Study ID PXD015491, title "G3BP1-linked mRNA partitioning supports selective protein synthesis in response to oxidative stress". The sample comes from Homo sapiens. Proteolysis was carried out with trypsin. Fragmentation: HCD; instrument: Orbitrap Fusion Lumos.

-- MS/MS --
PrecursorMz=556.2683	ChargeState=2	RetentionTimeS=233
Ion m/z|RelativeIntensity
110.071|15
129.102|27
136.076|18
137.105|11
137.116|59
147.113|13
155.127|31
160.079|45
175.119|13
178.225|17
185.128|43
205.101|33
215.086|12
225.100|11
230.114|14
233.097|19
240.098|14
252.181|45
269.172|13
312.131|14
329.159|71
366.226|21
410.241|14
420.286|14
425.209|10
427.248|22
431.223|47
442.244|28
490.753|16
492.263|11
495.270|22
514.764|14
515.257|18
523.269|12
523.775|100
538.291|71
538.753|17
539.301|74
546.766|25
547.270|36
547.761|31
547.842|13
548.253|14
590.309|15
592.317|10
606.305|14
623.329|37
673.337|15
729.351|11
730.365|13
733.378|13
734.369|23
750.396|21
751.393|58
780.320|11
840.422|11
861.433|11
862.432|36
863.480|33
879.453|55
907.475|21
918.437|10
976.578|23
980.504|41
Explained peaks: y1 (155.127), y2 (252.181), y3 (366.226), y4 (495.270), y5 (623.329), y6 (751.393), y7 (879.453), y8 (980.504), y8++ (490.753), b2 (233.097), y1-H2O (137.116), y5-NH3 (606.305), y6-H2O (733.378), y6-NH3 (734.369), y7-H2O (861.433), y7-NH3 (862.432), y7-H2O++ (431.223), b2-H2O (215.086), a2 (205.101), precursor-H2O++ (547.270), precursor-NH3++ (547.761)
Best match: MTQQQENPK(+8.01)
Probability: 99%
Molecular formula: C38[13C]6H74N12[15N]2O17S; Error: +0.1 ppm; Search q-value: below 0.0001; Protein's organism: Homo sapiens; Order not fixed by the main ion series: none